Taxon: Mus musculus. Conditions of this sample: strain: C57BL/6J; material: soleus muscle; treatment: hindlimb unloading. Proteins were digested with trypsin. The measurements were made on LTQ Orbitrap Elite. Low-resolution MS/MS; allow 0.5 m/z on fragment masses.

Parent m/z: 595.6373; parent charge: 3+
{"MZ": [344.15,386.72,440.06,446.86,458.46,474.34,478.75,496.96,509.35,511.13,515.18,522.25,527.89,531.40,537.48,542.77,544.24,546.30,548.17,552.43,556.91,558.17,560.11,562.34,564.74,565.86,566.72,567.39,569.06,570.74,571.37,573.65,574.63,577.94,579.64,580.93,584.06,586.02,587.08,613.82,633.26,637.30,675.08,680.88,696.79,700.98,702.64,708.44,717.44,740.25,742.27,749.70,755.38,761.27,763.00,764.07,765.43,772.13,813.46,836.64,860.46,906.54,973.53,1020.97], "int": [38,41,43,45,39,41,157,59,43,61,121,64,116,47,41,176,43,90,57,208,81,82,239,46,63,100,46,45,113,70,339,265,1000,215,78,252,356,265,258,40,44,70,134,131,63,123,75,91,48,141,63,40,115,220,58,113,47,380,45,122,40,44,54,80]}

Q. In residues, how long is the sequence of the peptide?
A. Its length is 14 residues.

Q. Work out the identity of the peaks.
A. 344.15 -> a_3+; 515.18 -> y_12+++; 522.25 -> y_4+; 558.17 -> y_13+++; 565.86 -> b_9-H2O++; 574.63 -> b_9++; 637.30 -> y_5+; 765.43 -> y_6+; 772.13 -> y_12++; 836.64 -> y_13++

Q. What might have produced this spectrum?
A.
* LEEEIRHLKDEM[Oxidation]AR, 0.99

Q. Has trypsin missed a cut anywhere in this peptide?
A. 2, located after R6 and K9.

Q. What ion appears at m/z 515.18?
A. Peak m/z 515.18 -> y_12+++: the last 12 residues (EEIRHLKDEMAR), charge 3+.